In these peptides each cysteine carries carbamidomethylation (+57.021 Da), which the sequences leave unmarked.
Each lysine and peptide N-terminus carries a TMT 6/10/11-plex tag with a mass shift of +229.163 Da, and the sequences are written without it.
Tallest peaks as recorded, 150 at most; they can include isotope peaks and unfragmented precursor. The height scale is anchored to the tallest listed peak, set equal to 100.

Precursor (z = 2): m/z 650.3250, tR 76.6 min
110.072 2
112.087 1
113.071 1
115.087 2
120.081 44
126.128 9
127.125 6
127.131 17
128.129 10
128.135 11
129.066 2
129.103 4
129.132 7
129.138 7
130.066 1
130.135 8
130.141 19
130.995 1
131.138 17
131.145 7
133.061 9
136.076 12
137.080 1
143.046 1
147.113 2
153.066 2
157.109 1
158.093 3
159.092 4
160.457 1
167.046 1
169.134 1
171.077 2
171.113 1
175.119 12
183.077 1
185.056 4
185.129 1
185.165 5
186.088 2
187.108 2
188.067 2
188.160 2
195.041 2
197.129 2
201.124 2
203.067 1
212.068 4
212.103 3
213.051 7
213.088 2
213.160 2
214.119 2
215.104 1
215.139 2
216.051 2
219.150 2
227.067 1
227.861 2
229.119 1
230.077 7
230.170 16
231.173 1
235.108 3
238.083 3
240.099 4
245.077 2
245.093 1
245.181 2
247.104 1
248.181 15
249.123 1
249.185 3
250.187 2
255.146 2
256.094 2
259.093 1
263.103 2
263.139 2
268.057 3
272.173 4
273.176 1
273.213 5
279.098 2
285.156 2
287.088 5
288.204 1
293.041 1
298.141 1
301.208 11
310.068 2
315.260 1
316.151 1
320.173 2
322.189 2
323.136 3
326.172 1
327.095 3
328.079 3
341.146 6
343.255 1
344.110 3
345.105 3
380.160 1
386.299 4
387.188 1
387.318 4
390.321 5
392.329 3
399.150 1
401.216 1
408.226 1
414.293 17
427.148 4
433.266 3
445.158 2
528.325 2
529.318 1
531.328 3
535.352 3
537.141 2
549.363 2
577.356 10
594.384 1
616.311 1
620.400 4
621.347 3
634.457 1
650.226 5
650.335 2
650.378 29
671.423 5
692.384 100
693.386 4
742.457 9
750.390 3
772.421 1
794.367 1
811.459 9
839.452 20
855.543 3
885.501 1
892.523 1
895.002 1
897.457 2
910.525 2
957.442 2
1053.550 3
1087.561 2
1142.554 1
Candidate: ALYDFVDNN (prob. 0.99)
Precursor mass error: +0.7 ppm | Cleavages seen: 7 of 8 | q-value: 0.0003 | Precursor neutral mass: 1298.635 Da | Specificity: one end was not made by the enzyme
Assigned peaks: 133.061 [y1]; 247.104 [y2]; 301.208 [b1]; 414.293 [b2]; 577.356 [b3]; 692.384 [b4]; 839.452 [b5]; 1053.550 [b7]; 230.077 [y2-17]; 345.105 [y3-17]; 273.213 [a1]; 386.299 [a2]; 549.363 [a3]; 811.459 [a5]; 187.108 [internal VD-28]; 215.104 [internal VD]; 235.108 [internal DF-28]; 263.103 [internal DF]; 279.098 [internal YD]; 120.081 [F immonium]; 136.076 [Y immonium]; 230.170 [tag ion]; 126.128 [reporter ion]; 127.125 [reporter ion]; 127.131 [reporter ion]; 128.129 [reporter ion]; 128.135 [reporter ion]; 129.132 [reporter ion]; 129.138 [reporter ion]; 130.135 [reporter ion]; 130.141 [reporter ion]; 131.138 [reporter ion]; 131.145 [reporter ion]; 137.080 [Y immonium iso1]; 231.173 [tag ion iso1]; 693.386 [b4 iso1]

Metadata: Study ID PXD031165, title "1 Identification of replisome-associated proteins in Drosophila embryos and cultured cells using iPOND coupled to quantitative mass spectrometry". The sample originates from Drosophila melanogaster. Enzymatic digestion was performed using trypsin. The experiment used HCD for fragmentation.